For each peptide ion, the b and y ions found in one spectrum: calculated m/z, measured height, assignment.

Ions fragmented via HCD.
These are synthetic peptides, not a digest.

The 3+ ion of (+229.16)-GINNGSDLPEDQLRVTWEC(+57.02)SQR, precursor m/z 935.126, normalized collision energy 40
* (175.119,45) <y1>
* (287.192,34) <b1>
* (303.178,8) <y2>
* (390.210,8) <y3>
* (400.276,24) <b2>
* (514.319,24) <b3>
* (550.240,20) <y4>
* (628.362,15) <b4>
* (679.283,10) <y5>
* (685.383,9) <b5>
* (731.865,48) <y11++>
* (772.415,10) <b6>
* (789.378,8) <y12++>
* (865.362,13) <y6>
* (869.950,3) <b14++>
* (887.442,100) <b7>
* (902.426,11) <y14++>
* (958.968,36) <y15++>
* (966.410,28) <y7>
* (1000.526,27) <b8>
* (1065.478,22) <y8>
* (1097.579,4) <b9>
* (1127.569,3) <b18++>
* (1145.530,4) <y19++>
* (1226.621,6) <b10>
* (1341.648,7) <b11>

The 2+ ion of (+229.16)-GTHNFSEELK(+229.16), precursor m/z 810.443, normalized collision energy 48
* (287.192,83) <b1>
* (376.276,72) <y1>
* (388.239,100) <b2>
* (489.360,31) <y2>
* (525.298,59) <b3>
* (618.402,13) <y3>
* (639.341,70) <b4>
* (747.445,5) <y4>
* (786.410,12) <b5>
* (834.477,10) <y5>
* (873.442,5) <b6>
* (981.545,5) <y6>
* (1002.484,9) <b7>
* (1095.588,3) <y7>
* (1131.527,4) <b8>

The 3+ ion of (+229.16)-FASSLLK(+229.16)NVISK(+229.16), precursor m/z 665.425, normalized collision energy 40
* (376.276,100) <y1>
* (377.239,58) <b1>
* (448.276,38) <b2>
* (463.308,93) <y2>
* (535.308,27) <b3>
* (573.884,24) <y6++>
* (576.392,83) <y3>
* (603.387,47) <b7++>
* (622.340,49) <b4>
* (630.426,15) <y7++>
* (660.408,91) <b8++>
* (675.460,32) <y4>
* (686.968,14) <y8++>
* (709.942,59) <b9++>
* (730.484,20) <y9++>
* (735.424,61) <b5>
* (766.484,23) <b10++>
* (774.000,15) <y10++>
* (789.503,63) <y5>
* (809.519,35) <y11++>
* (848.508,42) <b6>
* (1146.761,18) <y6>

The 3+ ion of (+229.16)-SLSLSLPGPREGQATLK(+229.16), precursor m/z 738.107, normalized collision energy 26
* (317.202,47) <b1>
* (376.276,91) <y1>
* (430.286,31) <b2>
* (489.360,25) <y2>
* (517.318,34) <b3>
* (590.407,28) <y3>
* (614.864,9) <y9++>
* (619.377,16) <b10++>
* (630.402,34) <b4>
* (661.445,25) <y4>
* (683.898,41) <b11++>
* (691.901,66) <y11++>
* (712.409,6) <b12++>
* (717.434,100) <b5>
* (748.443,19) <y12++>
* (776.438,9) <b13++>
* (789.503,6) <y5>
* (791.959,31) <y13++>
* (811.957,9) <b14++>
* (830.518,66) <b6>
* (846.525,22) <y6>
* (848.501,22) <y14++>
* (862.481,22) <b15++>
* (892.017,50) <y15++>
* (919.023,22) <b16++>
* (948.559,47) <y16++>
* (975.567,22) <y7>
* (984.593,16) <b8>
* (1366.789,9) <b11>
* (1382.795,12) <y11>

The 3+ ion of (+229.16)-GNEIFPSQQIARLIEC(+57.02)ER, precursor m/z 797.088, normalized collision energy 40
* (175.119,67) <y1>
* (287.192,10) <b1>
* (304.162,7) <y2>
* (401.235,19) <b2>
* (464.192,26) <y3>
* (488.256,2) <y7++>
* (523.774,3) <y8++>
* (530.277,100) <b3>
* (580.316,2) <y9++>
* (593.235,11) <y4>
* (643.361,83) <b4>
* (706.319,13) <y5>
* (785.931,9) <b12++>
* (790.430,81) <b5>
* (800.417,20) <y13++>
* (819.403,23) <y6>
* (842.473,4) <b13++>
* (873.951,12) <y14++>
* (887.482,3) <b6>
* (899.015,5) <b14++>
* (930.493,14) <y15++>
* (963.536,8) <b15++>
* (974.514,8) <b7>
* (995.015,4) <y16++>
* (1043.551,4) <b16++>
* (1052.036,3) <y17++>
* (1102.573,9) <b8>
* (1108.073,16) <b17++>
* (1230.632,7) <b9>

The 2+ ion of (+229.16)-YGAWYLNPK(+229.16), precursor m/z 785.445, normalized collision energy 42
* (376.276,25) <y1>
* (393.234,16) <b1>
* (450.255,24) <b2>
* (473.328,100) <y2>
* (521.292,41) <b3>
* (587.371,11) <y3>
* (700.456,6) <y4>
* (707.371,31) <b4>
* (863.519,3) <y5>
* (870.435,22) <b5>
* (983.519,6) <b6>
* (1097.562,6) <b7>

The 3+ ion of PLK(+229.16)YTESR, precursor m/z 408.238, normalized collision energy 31
* (175.119,11) <y1>
* (211.144,14) <b2>
* (262.151,30) <y2>
* (284.705,32) <b3++>
* (366.236,2) <b4++>
* (391.194,10) <y3>
* (492.241,25) <y4>
* (506.785,100) <y6++>
* (563.327,78) <y7++>
* (568.402,4) <b3>
* (655.305,34) <y5>

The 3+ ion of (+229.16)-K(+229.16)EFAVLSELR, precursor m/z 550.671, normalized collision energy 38
* (175.119,44) <y1>
* (288.203,100) <y2>
* (294.218,8) <b1++>
* (358.739,32) <b2++>
* (417.246,2) <y3>
* (432.273,25) <b3++>
* (467.792,48) <b4++>
* (504.278,8) <y4>
* (517.326,60) <b5++>
* (573.868,49) <b6++>
* (587.428,1) <b1>
* (617.384,46) <b7++>
* (681.905,59) <b8++>
* (716.430,9) <y6>
* (738.447,10) <b9++>
* (787.467,11) <y7>
* (934.536,11) <y8>
* (1033.645,3) <b5>
* (1063.578,4) <y9>

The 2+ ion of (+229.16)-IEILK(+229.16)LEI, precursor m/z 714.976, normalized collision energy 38
* (343.254,77) <b1>
* (472.297,100) <b2>
* (528.365,78) <b5++>
* (584.907,56) <b6++>
* (585.381,92) <b3>
* (649.428,96) <b7++>
* (698.465,54) <b4>
* (731.486,49) <y4>
* (844.570,32) <y5>
* (957.655,33) <y6>
* (1086.697,51) <y7>

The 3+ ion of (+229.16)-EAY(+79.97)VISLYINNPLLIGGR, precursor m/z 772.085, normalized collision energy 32
* (175.119,12) <y1>
* (289.162,34) <y3>
* (402.246,17) <y4>
* (515.330,17) <y5>
* (673.280,29) <b3>
* (725.467,66) <y7>
* (772.348,100) <b4>
* (839.510,26) <y8>
* (885.432,23) <b5>
* (953.553,48) <y9>
* (972.464,21) <b6>
* (1066.637,19) <y10>
* (1085.548,18) <b7>
* (1229.700,19) <y11>
* (1248.611,14) <b8>

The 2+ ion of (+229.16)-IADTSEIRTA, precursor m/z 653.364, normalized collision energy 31
* (191.103,20) <y2>
* (343.254,54) <b1>
* (347.204,5) <y3>
* (414.291,19) <b2>
* (460.288,100) <y4>
* (529.318,94) <b3>
* (558.317,11) <b8++>
* (630.366,8) <b4>
* (676.362,4) <y6>
* (717.398,13) <b5>
* (777.410,46) <y7>
* (846.441,50) <b6>
* (892.437,6) <y8>
* (959.525,4) <b7>
* (963.474,15) <y9>